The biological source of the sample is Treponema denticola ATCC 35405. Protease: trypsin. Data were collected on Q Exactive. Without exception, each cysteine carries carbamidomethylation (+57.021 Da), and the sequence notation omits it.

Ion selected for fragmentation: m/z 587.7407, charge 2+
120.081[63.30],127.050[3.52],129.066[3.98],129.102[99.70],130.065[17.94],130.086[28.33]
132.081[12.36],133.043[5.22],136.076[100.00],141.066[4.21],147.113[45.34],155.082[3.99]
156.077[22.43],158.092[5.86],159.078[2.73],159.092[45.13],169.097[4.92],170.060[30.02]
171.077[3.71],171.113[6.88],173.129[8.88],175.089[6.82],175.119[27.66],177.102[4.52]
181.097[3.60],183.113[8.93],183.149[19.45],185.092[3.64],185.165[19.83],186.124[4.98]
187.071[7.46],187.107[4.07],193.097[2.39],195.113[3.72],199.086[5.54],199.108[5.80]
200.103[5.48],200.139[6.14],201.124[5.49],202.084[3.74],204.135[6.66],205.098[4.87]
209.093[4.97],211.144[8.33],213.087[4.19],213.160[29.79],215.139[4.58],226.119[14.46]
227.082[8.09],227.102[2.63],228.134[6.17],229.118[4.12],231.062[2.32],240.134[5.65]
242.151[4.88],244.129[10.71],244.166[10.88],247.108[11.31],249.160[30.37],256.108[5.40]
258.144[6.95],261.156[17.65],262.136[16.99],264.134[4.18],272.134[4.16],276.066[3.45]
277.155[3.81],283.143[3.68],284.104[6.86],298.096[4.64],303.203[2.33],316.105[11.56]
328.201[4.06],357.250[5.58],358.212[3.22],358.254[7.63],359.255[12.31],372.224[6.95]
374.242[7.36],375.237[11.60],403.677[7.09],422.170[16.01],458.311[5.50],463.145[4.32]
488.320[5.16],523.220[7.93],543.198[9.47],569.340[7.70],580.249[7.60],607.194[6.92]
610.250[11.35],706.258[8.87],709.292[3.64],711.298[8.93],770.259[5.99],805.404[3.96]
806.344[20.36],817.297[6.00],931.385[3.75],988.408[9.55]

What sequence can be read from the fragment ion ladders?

Precursor neutral mass is 1173.467 Da (m/z 587.7407, charge state 2+).

y series from the C-terminal end, starting value H2O + H+ (19.018):
y1 147.113: +128.095 = K
y2 262.136: +115.023 = D
y3 422.170: +160.034 = C(+57.02)
y4 523.220: +101.050 = T
y5 610.250: +87.030 = S
y6 711.298: +101.048 = T
y8 931.385: +220.087 = a gap that may be G + Y (this step gives no order)
y9 988.408: +57.023 = G
MH+ exceeds the last y ion by 186.07, corresponding to W

These singly charged ions give only part of the sequence: WG[gap 220.087]TSTCDK.

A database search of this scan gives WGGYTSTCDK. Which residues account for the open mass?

GY weighs 220.085, for the gap of 220.087.
The whole peptide comes to 1173.476 Da, against 1173.467 measured.

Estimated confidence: 0.90
Peaks accounted for:
* 129.10 = y1-H2O
* 130.09 = y1-NH3
* 133.04 = immonium C(cam)
* 136.08 = immonium Y
* 147.11 = y1
* 159.09 = immonium W
* 244.13 = y2-H2O
* 262.14 = y2
* 422.17 = y3
* 523.22 = y4
* 610.25 = y5
* 711.30 = y6
* 931.39 = y8
* 988.41 = y9